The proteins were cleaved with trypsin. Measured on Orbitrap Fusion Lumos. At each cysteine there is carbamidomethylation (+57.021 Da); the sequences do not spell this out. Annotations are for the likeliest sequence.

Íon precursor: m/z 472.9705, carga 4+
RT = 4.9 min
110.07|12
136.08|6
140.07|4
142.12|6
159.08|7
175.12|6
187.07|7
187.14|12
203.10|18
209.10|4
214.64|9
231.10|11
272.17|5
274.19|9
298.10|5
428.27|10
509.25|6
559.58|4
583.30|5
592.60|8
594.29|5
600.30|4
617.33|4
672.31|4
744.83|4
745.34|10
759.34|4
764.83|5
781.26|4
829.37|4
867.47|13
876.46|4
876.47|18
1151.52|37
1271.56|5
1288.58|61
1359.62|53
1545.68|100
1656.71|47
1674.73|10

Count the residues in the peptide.
16 residues long.

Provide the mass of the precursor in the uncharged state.
1887.853 Da; that is (m/z − 1.00728) times 4.

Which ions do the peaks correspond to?
175.12 y1 +R; 272.17 y2 +P; 428.27 y3 +R; 214.64 y3++; 876.47 y7; 1151.52 y9 +CD; 1288.58 y10 +H; 1359.62 y11 +A; 744.83 y12++ +E; 1545.68 y13 +G; 1674.73 y14 +E; 592.60 y15+++ +T; 583.30 y5-NH3; 1271.56 y10-NH3; 764.83 y13-NH3++; 1656.71 y14-H2O; 187.14 a2; 159.08 internal EG-CO; 187.07 internal EG; 203.10 internal TE-CO; 209.10 internal AH; 231.10 internal TE; 110.07 immonium H; 136.08 immonium Y

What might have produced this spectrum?
ITEGEAHCDIYGDRPR, firm

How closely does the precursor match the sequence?
By calculation the m/z is 472.9706, which means an error of -0.2 ppm.